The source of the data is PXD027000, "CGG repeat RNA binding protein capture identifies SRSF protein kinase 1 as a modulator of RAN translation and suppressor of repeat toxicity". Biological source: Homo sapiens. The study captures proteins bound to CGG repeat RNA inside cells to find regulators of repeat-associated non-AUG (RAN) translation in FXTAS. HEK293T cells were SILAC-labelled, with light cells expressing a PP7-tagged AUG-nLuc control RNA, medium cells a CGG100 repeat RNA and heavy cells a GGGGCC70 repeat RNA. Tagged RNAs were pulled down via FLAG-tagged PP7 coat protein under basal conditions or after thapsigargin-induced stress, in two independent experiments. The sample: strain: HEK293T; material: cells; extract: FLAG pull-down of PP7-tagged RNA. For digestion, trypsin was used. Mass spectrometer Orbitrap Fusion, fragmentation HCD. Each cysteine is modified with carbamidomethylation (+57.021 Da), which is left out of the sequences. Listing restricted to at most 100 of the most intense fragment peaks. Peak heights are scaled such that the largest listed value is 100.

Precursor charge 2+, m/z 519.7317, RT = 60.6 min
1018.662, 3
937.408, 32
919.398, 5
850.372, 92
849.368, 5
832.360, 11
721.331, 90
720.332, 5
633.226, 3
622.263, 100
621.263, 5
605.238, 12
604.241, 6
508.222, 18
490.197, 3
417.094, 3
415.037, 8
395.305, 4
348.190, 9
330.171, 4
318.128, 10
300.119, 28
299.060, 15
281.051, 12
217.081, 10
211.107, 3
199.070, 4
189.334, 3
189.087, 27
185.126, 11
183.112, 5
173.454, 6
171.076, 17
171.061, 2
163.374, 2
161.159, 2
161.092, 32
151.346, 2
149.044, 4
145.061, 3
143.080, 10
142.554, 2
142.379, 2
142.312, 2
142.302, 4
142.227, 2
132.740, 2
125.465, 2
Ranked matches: {"TSEVNCYR(+10)": "99%"}
Formula: C35[13C]6H65N9[15N]4O16S
Monoisotopic mass: 1037.4476 Da
Mass error: +1.2 ppm
Protein's organism: Homo sapiens
Measured neutral mass: 1037.449 Da
Order taken from the database: none
Fragment ions:
- y1, 185.13
- y2, 348.19
- y3, 508.22
- y4, 622.26
- y5, 721.33
- y6, 850.37
- y7, 937.41
- b2, 189.09
- b3, 318.13
- y4-NH3, 605.24
- y6-H2O, 832.36
- y7-H2O, 919.40
- b2-H2O, 171.08
- b3-H2O, 300.12
- a2, 161.09
- int. SE-H2O, 199.07
- int. SE, 217.08